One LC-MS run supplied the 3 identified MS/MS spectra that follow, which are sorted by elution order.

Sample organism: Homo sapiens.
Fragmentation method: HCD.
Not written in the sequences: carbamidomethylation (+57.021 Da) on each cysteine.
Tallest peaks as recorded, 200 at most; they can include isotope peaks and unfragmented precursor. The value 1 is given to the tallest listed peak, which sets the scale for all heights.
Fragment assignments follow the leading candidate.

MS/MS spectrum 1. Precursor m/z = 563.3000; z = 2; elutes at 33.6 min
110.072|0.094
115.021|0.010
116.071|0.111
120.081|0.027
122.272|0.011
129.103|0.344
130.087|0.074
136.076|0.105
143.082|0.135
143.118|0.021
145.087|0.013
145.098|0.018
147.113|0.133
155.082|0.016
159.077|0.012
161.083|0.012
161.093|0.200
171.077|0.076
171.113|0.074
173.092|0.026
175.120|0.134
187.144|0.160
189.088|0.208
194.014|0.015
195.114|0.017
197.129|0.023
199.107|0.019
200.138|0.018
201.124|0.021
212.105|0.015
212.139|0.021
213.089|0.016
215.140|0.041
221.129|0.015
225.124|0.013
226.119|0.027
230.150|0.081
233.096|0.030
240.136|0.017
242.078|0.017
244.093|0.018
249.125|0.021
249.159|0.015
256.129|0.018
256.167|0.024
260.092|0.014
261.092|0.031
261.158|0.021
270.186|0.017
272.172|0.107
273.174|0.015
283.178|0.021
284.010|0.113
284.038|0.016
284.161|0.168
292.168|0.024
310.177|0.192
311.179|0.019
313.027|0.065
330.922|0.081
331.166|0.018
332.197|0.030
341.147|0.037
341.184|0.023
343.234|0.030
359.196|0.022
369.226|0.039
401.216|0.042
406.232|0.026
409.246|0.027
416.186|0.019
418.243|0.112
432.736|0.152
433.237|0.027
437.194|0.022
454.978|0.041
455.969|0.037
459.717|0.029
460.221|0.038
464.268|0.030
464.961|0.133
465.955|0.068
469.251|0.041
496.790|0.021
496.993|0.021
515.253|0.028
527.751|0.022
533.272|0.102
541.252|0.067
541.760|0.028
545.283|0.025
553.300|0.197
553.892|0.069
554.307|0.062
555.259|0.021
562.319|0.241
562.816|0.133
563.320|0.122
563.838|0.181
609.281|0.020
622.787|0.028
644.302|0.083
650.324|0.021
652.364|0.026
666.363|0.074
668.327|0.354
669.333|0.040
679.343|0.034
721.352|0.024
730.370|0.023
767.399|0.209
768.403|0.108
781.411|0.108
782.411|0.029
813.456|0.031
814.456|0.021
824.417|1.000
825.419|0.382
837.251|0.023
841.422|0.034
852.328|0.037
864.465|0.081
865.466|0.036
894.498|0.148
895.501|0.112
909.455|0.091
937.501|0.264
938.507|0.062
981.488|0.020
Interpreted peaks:
y1 +K 147.113
y2 +Y 310.177
y3 +V 409.246
y5 +GS 553.300
y6 +D 668.327
y7 +V 767.399
y8 +G 824.417
y9 +I 937.501
y9^2 469.251
b2 +ST 189.088
b4 +IG 359.196
y1-18 129.103
y1-17 130.087
y2-18 292.168
b2-18 171.077
b3-18 284.161
b4-18 341.184
a2 161.093
IG-28 internal 143.118
IG internal 171.113
TI-28 internal 187.144
TI-18 internal 197.129
TI internal 215.140
imm. Y 136.076
y2 13C 311.179
y5 13C 554.307
y6 13C 669.333
y7 13C 768.403
y8 13C 825.419
y9 13C 938.507
Interpretation: STIGVDGSVYK (probable, 90%)
Error: +12.5 ppm | Intensity explained: 50%

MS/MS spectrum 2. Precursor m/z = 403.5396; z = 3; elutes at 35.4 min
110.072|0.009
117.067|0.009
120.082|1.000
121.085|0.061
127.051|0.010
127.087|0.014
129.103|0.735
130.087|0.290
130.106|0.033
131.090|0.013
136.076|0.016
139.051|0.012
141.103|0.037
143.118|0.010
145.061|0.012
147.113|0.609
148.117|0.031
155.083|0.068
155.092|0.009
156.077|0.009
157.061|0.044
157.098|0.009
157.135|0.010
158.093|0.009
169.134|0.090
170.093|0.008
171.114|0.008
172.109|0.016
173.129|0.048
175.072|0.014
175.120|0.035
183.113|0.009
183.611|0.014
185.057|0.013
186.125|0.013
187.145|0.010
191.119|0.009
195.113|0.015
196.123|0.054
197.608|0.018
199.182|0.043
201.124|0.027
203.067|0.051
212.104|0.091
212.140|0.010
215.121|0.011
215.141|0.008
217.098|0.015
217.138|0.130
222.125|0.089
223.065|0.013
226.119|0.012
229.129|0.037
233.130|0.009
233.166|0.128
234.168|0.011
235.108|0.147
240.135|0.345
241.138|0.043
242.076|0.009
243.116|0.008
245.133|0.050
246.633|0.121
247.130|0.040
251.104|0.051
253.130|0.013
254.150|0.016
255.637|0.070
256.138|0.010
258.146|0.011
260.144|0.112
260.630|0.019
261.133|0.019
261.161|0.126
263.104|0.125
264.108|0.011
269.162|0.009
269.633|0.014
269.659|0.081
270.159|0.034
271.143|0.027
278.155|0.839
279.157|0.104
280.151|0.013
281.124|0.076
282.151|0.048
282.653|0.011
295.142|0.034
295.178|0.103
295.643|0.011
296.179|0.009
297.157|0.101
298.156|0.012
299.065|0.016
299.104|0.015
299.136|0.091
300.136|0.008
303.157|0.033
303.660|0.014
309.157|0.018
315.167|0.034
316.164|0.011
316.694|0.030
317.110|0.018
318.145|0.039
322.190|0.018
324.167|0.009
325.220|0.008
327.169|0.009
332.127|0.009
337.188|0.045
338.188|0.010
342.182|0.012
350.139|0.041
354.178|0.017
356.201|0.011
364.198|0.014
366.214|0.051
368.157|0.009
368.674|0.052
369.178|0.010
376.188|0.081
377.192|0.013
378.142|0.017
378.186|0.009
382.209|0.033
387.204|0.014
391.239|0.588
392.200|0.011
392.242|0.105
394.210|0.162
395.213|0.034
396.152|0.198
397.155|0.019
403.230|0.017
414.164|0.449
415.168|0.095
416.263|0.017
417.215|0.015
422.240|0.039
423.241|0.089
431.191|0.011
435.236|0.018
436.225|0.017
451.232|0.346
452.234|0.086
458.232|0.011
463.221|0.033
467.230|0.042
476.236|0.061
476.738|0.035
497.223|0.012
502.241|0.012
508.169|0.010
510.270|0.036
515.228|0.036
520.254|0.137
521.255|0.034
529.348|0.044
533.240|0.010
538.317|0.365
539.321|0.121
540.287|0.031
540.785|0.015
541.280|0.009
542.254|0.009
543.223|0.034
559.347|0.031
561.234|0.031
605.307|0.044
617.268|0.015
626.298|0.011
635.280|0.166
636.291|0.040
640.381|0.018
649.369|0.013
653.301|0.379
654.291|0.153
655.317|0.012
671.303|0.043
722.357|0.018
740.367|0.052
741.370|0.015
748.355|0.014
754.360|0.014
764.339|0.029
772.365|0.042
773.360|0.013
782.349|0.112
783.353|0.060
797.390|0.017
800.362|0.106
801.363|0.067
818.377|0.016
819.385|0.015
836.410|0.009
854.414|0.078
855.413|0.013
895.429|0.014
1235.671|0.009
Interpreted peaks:
y1 +K 147.113
y2 +M 278.155
y3 +L 391.239
y3^2 196.123
y4^2 +F 269.659
y5^2 +D 327.169
y6 +S 740.367
y7 +G 797.390
y8 +G 854.414
y9^2 +P 476.236
y10^2 +K 540.287
b2 +Q(+0.98)K 258.146
b7 671.303
b8 +F 818.377
y1-18 129.103
y1-17 130.087
y2-18 260.144
y6-18 722.357
y9-18^2 467.230
b2-18 240.135
b3-18 337.188
b4-18 394.210
b4-18^2 197.608
b5-18 451.232
b5-18^2 226.119
b6-18^2 269.633
b8-18 800.362
GS-28 internal 117.067
GS-18 internal 127.051
PG-28 internal 127.087
GS internal 145.061
PG internal 155.083
SD-28 internal 175.072
SD-18 internal 185.057
SD internal 203.067
PGG internal 212.104
LM-28 internal 217.138
FL-28 internal 233.166
DF-28 internal 235.108
LM internal 245.133
FL internal 261.161
DF internal 263.104
PGGS internal 299.136
GGSD internal 317.110
SDF-18 internal 332.127
SDF internal 350.139
DFL internal 376.188
FLM internal 392.200
PGGSD internal 414.164
SDFL internal 463.221
PGGSDF internal 561.234
imm. F 120.082
imm. F 13C 121.085
y1-18 13C 130.106
y1-17 13C 131.090
y1 13C 148.117
FL-28 internal 13C 234.168
b2-18 13C 241.138
DF internal 13C 264.108
y4^2 13C 270.159
y2 13C 279.157
PGGS internal 13C 300.136
b3-18 13C 338.188
DFL internal 13C 377.192
y3 13C 392.242
b4-18 13C 395.213
PGGSD internal 13C 415.168
b5-18 13C 452.234
y9^2 13C 476.738
y10^2 13C 540.785
y6 13C 741.370
b8-18 13C 801.363
b8 13C 819.385
y8 13C 855.413
Interpretation: Q(+0.98)KPGGSDFLMK (secure, 99%)
Error: +5.2 ppm | Intensity explained: 65% | Organism: Homo sapiens

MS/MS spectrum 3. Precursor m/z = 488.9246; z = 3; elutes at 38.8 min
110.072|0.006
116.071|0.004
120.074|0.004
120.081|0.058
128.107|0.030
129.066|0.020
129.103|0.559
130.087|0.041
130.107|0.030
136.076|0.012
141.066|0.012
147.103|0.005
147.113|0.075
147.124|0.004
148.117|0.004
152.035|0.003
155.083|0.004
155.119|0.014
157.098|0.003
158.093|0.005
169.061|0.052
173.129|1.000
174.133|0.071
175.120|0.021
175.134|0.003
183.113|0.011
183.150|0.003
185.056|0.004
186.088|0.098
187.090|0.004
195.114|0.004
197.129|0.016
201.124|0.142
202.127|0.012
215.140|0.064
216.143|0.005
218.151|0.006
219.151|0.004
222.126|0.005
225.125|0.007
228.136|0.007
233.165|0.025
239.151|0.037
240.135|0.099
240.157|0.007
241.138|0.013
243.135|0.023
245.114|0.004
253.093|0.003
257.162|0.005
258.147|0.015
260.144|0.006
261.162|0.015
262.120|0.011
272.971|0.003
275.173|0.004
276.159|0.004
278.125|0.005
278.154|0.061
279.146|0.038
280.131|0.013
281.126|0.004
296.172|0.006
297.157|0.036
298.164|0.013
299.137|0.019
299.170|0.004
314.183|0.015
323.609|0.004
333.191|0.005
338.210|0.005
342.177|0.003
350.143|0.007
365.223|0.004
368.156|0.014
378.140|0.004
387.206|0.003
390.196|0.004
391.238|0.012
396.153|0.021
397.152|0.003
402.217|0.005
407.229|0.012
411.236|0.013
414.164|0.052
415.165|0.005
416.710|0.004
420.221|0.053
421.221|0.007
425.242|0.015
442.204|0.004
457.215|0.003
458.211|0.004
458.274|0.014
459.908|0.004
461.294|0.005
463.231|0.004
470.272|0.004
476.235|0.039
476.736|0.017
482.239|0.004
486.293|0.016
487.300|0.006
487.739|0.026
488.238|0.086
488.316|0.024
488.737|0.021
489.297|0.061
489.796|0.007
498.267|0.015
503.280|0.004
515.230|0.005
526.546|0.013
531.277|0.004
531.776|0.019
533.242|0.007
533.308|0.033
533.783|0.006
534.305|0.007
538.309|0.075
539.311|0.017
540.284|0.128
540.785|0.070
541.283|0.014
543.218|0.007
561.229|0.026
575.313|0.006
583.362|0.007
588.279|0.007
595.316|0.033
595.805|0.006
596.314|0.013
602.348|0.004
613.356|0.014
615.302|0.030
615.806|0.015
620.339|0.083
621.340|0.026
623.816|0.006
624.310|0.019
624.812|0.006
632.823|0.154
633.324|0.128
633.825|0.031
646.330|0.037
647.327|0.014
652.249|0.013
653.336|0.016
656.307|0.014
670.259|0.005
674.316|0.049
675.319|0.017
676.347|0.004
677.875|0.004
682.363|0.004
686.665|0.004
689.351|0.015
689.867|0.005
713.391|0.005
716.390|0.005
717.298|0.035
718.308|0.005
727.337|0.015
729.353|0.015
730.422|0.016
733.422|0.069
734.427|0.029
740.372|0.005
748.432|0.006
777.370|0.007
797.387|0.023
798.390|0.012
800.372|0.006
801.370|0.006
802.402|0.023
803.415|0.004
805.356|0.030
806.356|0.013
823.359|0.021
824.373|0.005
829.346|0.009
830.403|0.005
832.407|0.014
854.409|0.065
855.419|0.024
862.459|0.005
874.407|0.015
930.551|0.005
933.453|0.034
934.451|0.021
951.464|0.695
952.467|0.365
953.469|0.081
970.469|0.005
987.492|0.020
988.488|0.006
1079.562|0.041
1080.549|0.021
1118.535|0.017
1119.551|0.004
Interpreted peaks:
y1 +K 147.113
y2 +M 278.154
y3 +L 391.238
y4 +F 538.309
y5 +D 653.336
y6 +S 740.372
y7 +G 797.387
y8 +G 854.409
y9 +P 951.464
y9^2 476.235
y10 +K 1079.562
y10^2 540.284
y12^2 +GQ 632.823
b2 +SL 201.124
b3 +G 258.147
y1-18 129.103
y1-17 130.087
y2-18 260.144
y7-18^2 390.196
y9-18 933.453
y10-18^2 531.277
y10-17^2 531.776
y11-17^2 595.805
y12-18^2 623.816
y12-17^2 624.310
b2-18 183.113
b3-18 240.135
a2 173.129
PG internal 155.083
GQ-28 internal 158.093
GQ internal 186.088
FL-28 internal 233.165
QK internal 257.162
FL internal 261.162
PGGS internal 299.137
LGQ internal 299.170
GQK internal 314.183
GQKP internal 411.236
PGGSD internal 414.164
PGGSDF internal 561.229
imm. F 120.081
y1-18 13C 130.107
y1 13C 148.117
a2 13C 174.133
GQ internal 13C 187.090
b2 13C 202.127
b3-18 13C 241.138
PGGSD internal 13C 415.165
y9^2 13C 476.736
y4 13C 539.311
y10^2 13C 540.785
y10^2 13C2 541.283
y12-17^2 13C 624.812
y12^2 13C 633.324
y12^2 13C2 633.825
y7 13C 798.390
y8 13C 855.419
y9-18 13C 934.451
y9 13C 952.467
y9 13C2 953.469
Interpretation: SLGQKPGGSDFLMK (secure, 99%)
Error: +5.3 ppm | Intensity explained: 70% | Organism: Homo sapiens